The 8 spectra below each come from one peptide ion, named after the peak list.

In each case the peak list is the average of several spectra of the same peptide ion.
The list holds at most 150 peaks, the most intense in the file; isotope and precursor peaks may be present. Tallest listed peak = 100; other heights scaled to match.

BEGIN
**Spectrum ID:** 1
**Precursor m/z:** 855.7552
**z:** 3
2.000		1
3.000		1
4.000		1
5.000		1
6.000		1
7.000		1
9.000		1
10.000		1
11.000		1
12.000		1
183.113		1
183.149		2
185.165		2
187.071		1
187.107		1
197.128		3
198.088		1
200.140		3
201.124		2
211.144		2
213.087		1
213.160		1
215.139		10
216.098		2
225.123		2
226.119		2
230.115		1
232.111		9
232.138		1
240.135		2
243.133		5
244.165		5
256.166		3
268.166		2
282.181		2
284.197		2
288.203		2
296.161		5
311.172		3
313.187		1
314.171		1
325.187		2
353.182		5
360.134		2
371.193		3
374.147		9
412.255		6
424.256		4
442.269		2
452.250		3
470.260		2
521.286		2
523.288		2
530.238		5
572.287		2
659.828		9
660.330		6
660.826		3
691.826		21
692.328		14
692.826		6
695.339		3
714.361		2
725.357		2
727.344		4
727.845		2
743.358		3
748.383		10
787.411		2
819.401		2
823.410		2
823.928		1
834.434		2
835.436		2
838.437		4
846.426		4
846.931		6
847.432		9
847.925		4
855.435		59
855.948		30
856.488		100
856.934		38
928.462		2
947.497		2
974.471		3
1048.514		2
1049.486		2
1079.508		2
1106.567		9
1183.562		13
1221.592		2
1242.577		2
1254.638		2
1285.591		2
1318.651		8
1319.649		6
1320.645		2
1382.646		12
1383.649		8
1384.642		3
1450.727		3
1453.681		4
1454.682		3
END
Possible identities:
* ELAGVAGC[Carbamidomethyl]AVAIAPPEM[Oxidation]YIDM[Oxidation]AKR (confidence 0.90)
PTMs: carbamidomethylation on C8, oxidation on M17 and oxidation on M21 | Elemental formula: C110H181N29O35S3 | Explained intensity: 31%
Fragment ions: 691.826 (y11 2+) | 692.328 (y11 2+ M+1) | 1382.646 (y11) | 215.139 (a2) | 659.828 (y11-CH4SO 2+) | 1383.649 (y11 M+1) | 1318.651 (y11-CH4SO) | 660.330 (y11-CH4SO 2+ M+1) | 1319.649 (y11-CH4SO M+1) | 692.826 (y11 2+ M+2) | 243.133 (b2) | 296.161 (b3-H2O) | 353.182 (b4-H2O) | 1453.681 (y12) | 727.344 (y12 2+) | 1384.642 (y11 M+2) | 1454.682 (y12 M+1) | 452.250 (b5-H2O) | 695.339 (y12-CH4SO 2+) | 371.193 (b4) | 256.166 (int. AIA) | 660.826 (y11-CH4SO 2+ M+2) | 442.269 (a5) | 787.411 (y14-CH4SO 2+) | 470.260 (b5) | 727.845 (y12 2+ M+1) | 1285.591 (y10) | 819.401 (y14 2+) | 523.288 (b6-H2O) | 360.134 (int. AGC[Carbamidomethyl]A) | 521.286 (y4) | 1320.645 (y11-CH4SO M+2) | 1221.592 (y10-CH4SO) | 282.181 (int. IAP) | 928.462 (b10) | 834.434 (prec-CH4SO 3+) | 284.197 (int. VAI) | 225.123 (b2-H2O) | 314.171 (b3)

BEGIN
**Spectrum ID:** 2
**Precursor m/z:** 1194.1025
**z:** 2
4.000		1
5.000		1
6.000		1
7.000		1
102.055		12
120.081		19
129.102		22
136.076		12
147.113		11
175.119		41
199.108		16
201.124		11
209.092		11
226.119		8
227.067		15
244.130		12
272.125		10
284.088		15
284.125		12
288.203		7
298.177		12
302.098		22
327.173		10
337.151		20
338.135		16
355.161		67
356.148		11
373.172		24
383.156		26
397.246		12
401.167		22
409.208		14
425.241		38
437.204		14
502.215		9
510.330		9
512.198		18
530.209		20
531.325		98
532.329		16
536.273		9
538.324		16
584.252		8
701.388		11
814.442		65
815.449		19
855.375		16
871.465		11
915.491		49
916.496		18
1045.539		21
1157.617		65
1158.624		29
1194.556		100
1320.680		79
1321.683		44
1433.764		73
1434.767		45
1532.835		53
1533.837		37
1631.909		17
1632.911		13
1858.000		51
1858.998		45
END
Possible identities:
* EN[Deamidated]GVEPEVVLYLETPADAATLR (confidence 0.99)
PTMs: deamidation on N2 | Elemental formula: C105H167N25O38 | Explained intensity: 80%
Fragment ions: 531.325 (y5) | 1320.680 (y12) | 1433.764 (y13) | 355.161 (int. PADA) | 1157.617 (y11) | 814.442 (y8) | 1532.835 (y14) | 1858.000 (y17) | 915.491 (y9) | 1858.998 (y17 M+1) | 1434.767 (y13 M+1) | 1321.683 (y12 M+1) | 175.119 (y1) | 425.241 (int. PEVV) | 1533.837 (y14 M+1) | 1158.624 (y11 M+1) | 383.156 (b4-H2O) | 373.172 (a4) | 302.098 (b3) | 401.167 (b4) | 530.209 (b5) | 815.449 (y8 M+1) | 512.198 (b5-H2O) | 916.496 (y9 M+1) | 1631.909 (y15) | 199.108 (int. TP) | 532.329 (y5 M+1) | 538.324 (int. PEVVL) | 338.135 (int. EPE-H2O) | 855.375 (b8) | 227.067 (b2-H2O) | 284.088 (b3-H2O) | 1632.911 (y15 M+1) | 244.130 (int. AAT) | 102.055 (a1) | 284.125 (int. PAD) | 136.076 (Y immonium) | 356.148 (int. EPE) | 701.388 (int. PEVVLY) | 272.125 (int. N[Deamidated]GV) | 502.215 (a5) | 226.119 (int. AAT-H2O) | 288.203 (y2)

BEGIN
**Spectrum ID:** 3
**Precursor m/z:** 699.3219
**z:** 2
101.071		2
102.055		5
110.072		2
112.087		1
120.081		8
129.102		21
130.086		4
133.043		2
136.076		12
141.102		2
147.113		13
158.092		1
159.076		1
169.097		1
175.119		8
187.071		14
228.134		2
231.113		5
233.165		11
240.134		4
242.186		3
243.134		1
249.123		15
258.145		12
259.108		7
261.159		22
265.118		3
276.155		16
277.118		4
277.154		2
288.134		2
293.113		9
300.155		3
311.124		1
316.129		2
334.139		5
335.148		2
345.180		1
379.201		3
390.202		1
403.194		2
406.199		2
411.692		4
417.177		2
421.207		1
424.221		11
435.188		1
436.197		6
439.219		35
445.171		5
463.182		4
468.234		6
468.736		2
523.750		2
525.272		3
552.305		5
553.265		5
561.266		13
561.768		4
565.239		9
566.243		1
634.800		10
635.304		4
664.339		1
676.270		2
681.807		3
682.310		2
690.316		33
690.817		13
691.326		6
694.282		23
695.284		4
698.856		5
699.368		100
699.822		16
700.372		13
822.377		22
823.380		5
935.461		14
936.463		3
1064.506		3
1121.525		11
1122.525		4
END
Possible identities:
* EFGELKEETC[Carbamidomethyl]R (confidence 0.99)
PTMs: carbamidomethylation on C10 | Elemental formula: C58H92N16O22S | Explained intensity: 47%
Fragment ions: 690.316 (prec-H2O 2+) | 694.282 (y5) | 822.377 (y6) | 249.123 (a2) | 935.461 (y7) | 187.071 (int. GE) | 690.817 (prec-H2O 2+ M+1) | 561.266 (y9 2+) | 258.145 (int. KE) | 1121.525 (y9) | 634.800 (y10 2+) | 565.239 (y4) | 175.119 (y1) | 120.081 (F immonium) | 259.108 (b2-H2O) | 436.197 (y3) | 468.234 (y7 2+) | 691.326 (prec-H2O 2+ M+2) | 445.171 (b4-H2O) | 334.139 (b3) | 102.055 (a1) | 823.380 (y6 M+1) | 635.304 (y10 2+ M+1) | 277.118 (b2) | 463.182 (b4) | 411.692 (y6 2+) | 240.134 (int. KE-H2O) | 561.768 (y9 2+ M+1) | 1122.525 (y9 M+1) | 695.284 (y5 M+1) | 242.186 (int. LK) | 936.463 (y7 M+1) | 300.155 (int. GEL) | 1064.506 (y8) | 335.148 (y2) | 316.129 (b3-H2O) | 676.270 (y5-H2O) | 133.043 (C(cam) immonium) | 468.736 (y7 2+ M+1) | 566.243 (y4 M+1) | 435.188 (a4) | 243.134 (int. EL) | 158.092 (y1-NH3) | 159.076 (int. GE-CO) | 112.087 (R-NH3 immonium)

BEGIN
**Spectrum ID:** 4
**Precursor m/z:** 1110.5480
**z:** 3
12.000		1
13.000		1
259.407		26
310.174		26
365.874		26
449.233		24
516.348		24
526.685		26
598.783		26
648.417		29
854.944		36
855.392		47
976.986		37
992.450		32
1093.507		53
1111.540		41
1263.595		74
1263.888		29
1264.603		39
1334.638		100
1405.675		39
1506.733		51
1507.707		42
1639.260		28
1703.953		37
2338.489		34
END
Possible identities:
* DPNEKRDHMVLLEFVTAAGITHGMDELYK (confidence 0.90)
PTMs: none | Elemental formula: C146H229N39O46S2 | Explained intensity: 50%
Fragment ions: 1334.638 (y12) | 1263.595 (y11) | 1093.507 (y9) | 1506.733 (y14) | 855.392 (b7) | 1264.603 (y11 M+1) | 1405.675 (y13) | 992.450 (b8) | 310.174 (y2)

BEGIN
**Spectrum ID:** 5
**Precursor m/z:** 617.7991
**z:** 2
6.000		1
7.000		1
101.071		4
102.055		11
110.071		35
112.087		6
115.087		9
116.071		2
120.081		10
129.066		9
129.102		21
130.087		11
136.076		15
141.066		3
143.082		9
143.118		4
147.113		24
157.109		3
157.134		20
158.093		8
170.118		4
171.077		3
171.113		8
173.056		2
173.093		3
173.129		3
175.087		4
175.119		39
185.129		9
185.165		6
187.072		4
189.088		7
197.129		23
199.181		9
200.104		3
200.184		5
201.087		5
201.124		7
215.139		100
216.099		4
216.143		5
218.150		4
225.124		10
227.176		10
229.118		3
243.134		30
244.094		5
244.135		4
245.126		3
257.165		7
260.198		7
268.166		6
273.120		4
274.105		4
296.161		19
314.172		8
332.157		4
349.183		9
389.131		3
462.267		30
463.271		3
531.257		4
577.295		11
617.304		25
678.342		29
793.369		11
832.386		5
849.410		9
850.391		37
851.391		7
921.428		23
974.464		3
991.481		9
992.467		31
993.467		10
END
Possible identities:
* EIAAGN[Deamidated]TDLSSR (confidence 0.99)
PTMs: deamidation on N6 | Elemental formula: C49H83N15O22 | Explained intensity: 65%
Fragment ions: 215.139 (a2) | 175.119 (y1) | 850.391 (y8) | 992.467 (y10) | 243.134 (b2) | 462.267 (y4) | 678.342 (y6) | 921.428 (y9) | 157.134 (int. IA-CO) | 296.161 (b3-H2O) | 793.369 (y7) | 577.295 (y5) | 102.055 (a1) | 225.124 (b2-H2O) | 993.467 (y10 M+1) | 115.087 (int. AA-CO) | 143.082 (int. AA) | 185.129 (int. IA) | 129.066 (int. AG) | 349.183 (y3) | 314.172 (b3) | 158.093 (y1-NH3) | 851.391 (y8 M+1) | 201.124 (int. LS) | 112.087 (R-NH3 immonium) | 832.386 (y8-H2O) | 216.143 (a2 M+1) | 244.094 (int. AGN[Deamidated]) | 332.157 (y3-NH3) | 244.135 (b2 M+1) | 274.105 (int. GN[Deamidated]T) | 101.071 (int. AG-CO) | 173.129 (int. LS-CO) | 245.126 (y2-NH3) | 389.131 (int. GN[Deamidated]TD) | 200.104 (int. AAG) | 229.118 (int. DL) | 463.271 (y4 M+1) | 157.109 (y1-H2O) | 173.056 (int. GN[Deamidated])

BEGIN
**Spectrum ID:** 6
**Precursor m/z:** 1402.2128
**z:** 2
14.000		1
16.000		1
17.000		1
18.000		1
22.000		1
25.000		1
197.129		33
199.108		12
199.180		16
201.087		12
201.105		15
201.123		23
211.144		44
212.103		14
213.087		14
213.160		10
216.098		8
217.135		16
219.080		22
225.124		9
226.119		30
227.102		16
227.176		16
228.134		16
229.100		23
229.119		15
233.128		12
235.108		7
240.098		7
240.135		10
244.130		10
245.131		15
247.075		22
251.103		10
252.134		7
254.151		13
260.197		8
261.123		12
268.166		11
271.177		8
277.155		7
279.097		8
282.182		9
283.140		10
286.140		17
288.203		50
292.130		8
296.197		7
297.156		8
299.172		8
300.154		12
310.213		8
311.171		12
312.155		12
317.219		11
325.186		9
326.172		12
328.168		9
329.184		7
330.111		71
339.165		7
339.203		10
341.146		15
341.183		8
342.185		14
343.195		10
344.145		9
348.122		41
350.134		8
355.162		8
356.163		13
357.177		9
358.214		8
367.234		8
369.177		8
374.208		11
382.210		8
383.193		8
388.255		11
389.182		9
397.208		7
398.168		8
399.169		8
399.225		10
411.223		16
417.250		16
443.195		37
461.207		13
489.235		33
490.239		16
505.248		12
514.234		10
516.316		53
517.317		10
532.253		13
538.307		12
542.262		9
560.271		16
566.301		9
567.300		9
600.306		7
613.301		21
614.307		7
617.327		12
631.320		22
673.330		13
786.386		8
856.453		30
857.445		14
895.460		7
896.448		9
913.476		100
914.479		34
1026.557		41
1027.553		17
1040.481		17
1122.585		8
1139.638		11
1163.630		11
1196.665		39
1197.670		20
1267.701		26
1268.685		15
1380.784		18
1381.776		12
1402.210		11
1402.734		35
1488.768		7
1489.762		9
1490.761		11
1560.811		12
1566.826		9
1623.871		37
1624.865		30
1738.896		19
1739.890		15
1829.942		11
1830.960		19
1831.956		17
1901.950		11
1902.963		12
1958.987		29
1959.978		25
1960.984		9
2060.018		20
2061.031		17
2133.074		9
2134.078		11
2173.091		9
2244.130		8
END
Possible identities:
* DMTIVALTGYDGGELAGLLGPQDVEIR (confidence 0.99)
PTMs: none | Elemental formula: C122H199N31O42S | Explained intensity: 58%
Fragment ions: 913.476 (y8) | 330.111 (b3-H2O) | 516.316 (y4) | 288.203 (y2) | 1026.557 (y9) | 348.122 (b3) | 1196.665 (y11) | 1623.871 (y16) | 443.195 (b4-H2O) | 1402.734 (prec 2+ M+1) | 914.479 (y8 M+1) | 856.453 (y7) | 226.119 (int. PQ) | 1624.865 (y16 M+1) | 1958.987 (y19) | 1267.701 (y12) | 1959.978 (y19 M+1) | 201.123 (int. VE-CO) | 247.075 (b2) | 219.080 (a2) | 631.320 (b6) | 613.301 (b6-H2O) | 1197.670 (y11 M+1) | 2060.018 (y20) | 1738.896 (y17) | 1380.784 (y13) | 2061.031 (y20 M+1) | 1027.553 (y9 M+1) | 417.250 (y3) | 227.176 (int. LL) | 199.180 (int. LL-CO) | 560.271 (b5) | 1739.890 (y17 M+1) | 229.119 (int. VE) | 341.146 (int. PQD) | 1268.685 (y12 M+1) | 857.445 (y7 M+1) | 461.207 (b4) | 1381.776 (y13 M+1) | 300.154 (int. GEL) | 1902.963 (y18 M+1) | 1901.950 (y18) | 1139.638 (y10) | 268.166 (int. LGP) | 1402.210 (prec 2+) | 283.140 (int. GPQ) | 343.195 (int. ALTG) | 213.160 (int. IV) | 517.317 (y4 M+1) | 251.103 (int. YD-CO) | 344.145 (int. DVE) | 1960.984 (y19 M+2) | 2173.091 (b22) | 896.448 (y8-NH3) | 357.177 (int. GGEL) | 542.262 (b5-H2O) | 2244.130 (y22) | 398.168 (int. GPQD) | 1122.585 (y22 2+) | 271.177 (y2-NH3) | 279.097 (int. YD) | 614.307 (b6-H2O M+1) | 895.460 (y8-H2O)

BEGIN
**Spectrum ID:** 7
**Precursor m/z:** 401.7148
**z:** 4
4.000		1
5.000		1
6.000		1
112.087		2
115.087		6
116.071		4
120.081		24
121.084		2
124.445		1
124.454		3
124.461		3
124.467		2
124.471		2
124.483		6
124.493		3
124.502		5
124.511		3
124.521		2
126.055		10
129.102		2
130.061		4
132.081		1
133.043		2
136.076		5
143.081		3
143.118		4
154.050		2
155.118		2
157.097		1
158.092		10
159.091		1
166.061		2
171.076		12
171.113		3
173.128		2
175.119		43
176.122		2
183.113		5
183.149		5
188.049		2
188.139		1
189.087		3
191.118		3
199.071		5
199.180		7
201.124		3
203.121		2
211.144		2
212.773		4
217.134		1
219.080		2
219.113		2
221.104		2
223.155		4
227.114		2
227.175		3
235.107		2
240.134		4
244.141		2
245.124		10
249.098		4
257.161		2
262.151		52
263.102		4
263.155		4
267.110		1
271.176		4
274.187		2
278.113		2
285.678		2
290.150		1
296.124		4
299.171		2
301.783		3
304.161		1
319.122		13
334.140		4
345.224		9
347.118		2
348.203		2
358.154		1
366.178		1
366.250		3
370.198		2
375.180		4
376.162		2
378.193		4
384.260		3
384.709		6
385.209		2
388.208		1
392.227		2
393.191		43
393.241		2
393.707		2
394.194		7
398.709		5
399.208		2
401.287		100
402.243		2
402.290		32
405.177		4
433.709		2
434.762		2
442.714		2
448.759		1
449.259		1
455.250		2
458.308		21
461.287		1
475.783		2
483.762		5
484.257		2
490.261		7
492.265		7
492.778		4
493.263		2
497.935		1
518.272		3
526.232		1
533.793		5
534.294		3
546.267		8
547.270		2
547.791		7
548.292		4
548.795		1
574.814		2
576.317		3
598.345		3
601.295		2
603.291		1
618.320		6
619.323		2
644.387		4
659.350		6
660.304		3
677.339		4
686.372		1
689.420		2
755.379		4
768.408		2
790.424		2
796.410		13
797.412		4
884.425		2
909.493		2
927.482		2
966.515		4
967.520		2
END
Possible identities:
* ESPLHIHLGQVMSR (confidence 0.99)
PTMs: none | Elemental formula: C69H114N22O20S | Explained intensity: 40%
Fragment ions: 262.151 (y2) | 175.119 (y1) | 393.191 (y3) | 796.410 (b7-H2O) | 158.092 (y1-NH3) | 245.124 (y2-NH3) | 546.267 (b5-H2O) | 492.265 (y4) | 394.194 (y3 M+1) | 547.791 (b10-H2O 2+) | 659.350 (b6-H2O) | 183.149 (int. PL-CO) | 483.762 (b9-H2O 2+) | 398.709 (b7-H2O 2+) | 199.071 (b2-H2O) | 375.180 (y3-H2O) | 966.515 (b9-H2O) | 797.412 (b7-H2O M+1) | 296.124 (b3-H2O) | 548.292 (b10-H2O 2+ M+1) | 263.155 (y2 M+1) | 492.778 (b9 2+) | 143.118 (int. LG-CO) | 677.339 (b6) | 189.087 (a2) | 598.345 (int. PLHIH) | 171.113 (int. LG) | 660.304 (y6-NH3) | 112.087 (R-NH3 immonium) | 493.263 (y4 M+1) | 967.520 (b9-H2O M+1) | 176.122 (y1 M+1) | 348.203 (int. PLH) | 455.250 (b8-H2O 2+) | 211.144 (int. PL) | 376.162 (y3-NH3) | 244.141 (y2-H2O) | 547.270 (b5-H2O M+1) | 299.171 (int. LGQ) | 927.482 (b8) | 484.257 (b9-H2O 2+ M+1) | 909.493 (b8-H2O) | 399.208 (b7-H2O 2+ M+1) | 219.080 (int. MS) | 790.424 (y7) | 548.795 (b10-H2O 2+ M+2) | 461.287 (int. PLHI) | 603.291 (y5-NH3) | 388.208 (int. HIH)

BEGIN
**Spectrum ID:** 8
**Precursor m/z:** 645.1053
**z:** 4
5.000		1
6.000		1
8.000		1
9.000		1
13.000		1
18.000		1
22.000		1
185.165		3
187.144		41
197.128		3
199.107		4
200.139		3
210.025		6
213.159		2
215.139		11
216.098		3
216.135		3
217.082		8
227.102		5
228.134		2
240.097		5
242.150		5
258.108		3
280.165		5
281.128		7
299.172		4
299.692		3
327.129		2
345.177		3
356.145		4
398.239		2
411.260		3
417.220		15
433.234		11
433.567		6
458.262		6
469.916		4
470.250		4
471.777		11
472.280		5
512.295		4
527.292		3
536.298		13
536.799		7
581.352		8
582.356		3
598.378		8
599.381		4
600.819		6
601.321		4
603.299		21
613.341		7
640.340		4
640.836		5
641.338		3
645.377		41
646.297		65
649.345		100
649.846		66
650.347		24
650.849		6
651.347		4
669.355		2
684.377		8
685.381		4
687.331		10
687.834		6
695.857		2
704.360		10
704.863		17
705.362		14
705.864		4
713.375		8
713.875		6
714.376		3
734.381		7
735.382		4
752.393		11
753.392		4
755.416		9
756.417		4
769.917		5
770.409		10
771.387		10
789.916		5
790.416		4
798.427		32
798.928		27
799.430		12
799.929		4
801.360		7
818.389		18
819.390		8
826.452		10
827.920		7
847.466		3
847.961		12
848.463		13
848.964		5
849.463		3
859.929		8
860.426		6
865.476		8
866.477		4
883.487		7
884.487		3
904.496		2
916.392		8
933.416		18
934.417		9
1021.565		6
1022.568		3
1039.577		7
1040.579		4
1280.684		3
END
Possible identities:
* EQSKPVTIVGLQPEEGSSIPGIRR (confidence 0.99)
PTMs: none | Elemental formula: C111H189N33O37 | Explained intensity: 63%
Fragment ions: 649.345 (y12 2+) | 649.846 (y12 2+ M+1) | 187.144 (int. TI-CO) | 798.427 (y15 2+) | 798.928 (y15 2+ M+1) | 650.347 (y12 2+ M+2) | 704.863 (y13-NH3 2+) | 705.362 (y13-NH3 2+ M+1) | 536.298 (y10 2+) | 848.463 (y16 2+ M+1) | 847.961 (y16 2+) | 799.430 (y15 2+ M+2) | 471.777 (y9 2+) | 433.234 (y12 3+) | 752.393 (b7-H2O) | 215.139 (int. TI) | 770.409 (b7) | 713.375 (y13 2+) | 865.476 (b8-H2O) | 581.352 (y5-NH3) | 598.378 (y5) | 883.487 (b8) | 536.799 (y10 2+ M+1) | 1039.577 (b10) | 600.819 (y11 2+) | 433.567 (y12 3+ M+1) | 713.875 (y13 2+ M+1) | 1021.565 (b10-H2O) | 650.849 (y12 2+ M+3) | 769.917 (y14 2+) | 227.102 (int. PE) | 472.280 (y9 2+ M+1) | 240.097 (b2-H2O) | 789.916 (y15-NH3 2+) | 640.836 (y12-H2O 2+ M+1) | 848.964 (y16 2+ M+2) | 242.150 (int. LQ) | 199.107 (int. PE-CO) | 705.864 (y13-NH3 2+ M+2) | 866.477 (b8-H2O M+1) | 790.416 (y15-NH3 2+ M+1) | 601.321 (y11 2+ M+1) | 599.381 (y5 M+1) | 753.392 (b7-H2O M+1) | 299.172 (int. GLQ) | 356.145 (int. PEE) | 799.929 (y15 2+ M+3) | 1040.579 (b10 M+1) | 640.340 (y12-H2O 2+) | 884.487 (b8 M+1) | 216.135 (int. SK) | 299.692 (y5 2+) | 197.128 (int. PV) | 1022.568 (b10-H2O M+1) | 411.260 (int. PVTI) | 345.177 (int. GSSI) | 185.165 (int. IV-CO) | 641.338 (y12-H2O 2+ M+2) | 714.376 (y13 2+ M+2) | 582.356 (y5-NH3 M+1) | 216.098 (int. QS) | 849.463 (y16 2+ M+3) | 258.108 (b2) | 527.292 (y10-H2O 2+) | 398.239 (int. VGLQ) | 904.496 (y17 2+) | 327.129 (b3-H2O) | 669.355 (b6) | 213.159 (int. IV)

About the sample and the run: Sample: Escherichia coli. Fragmentation used: HCD.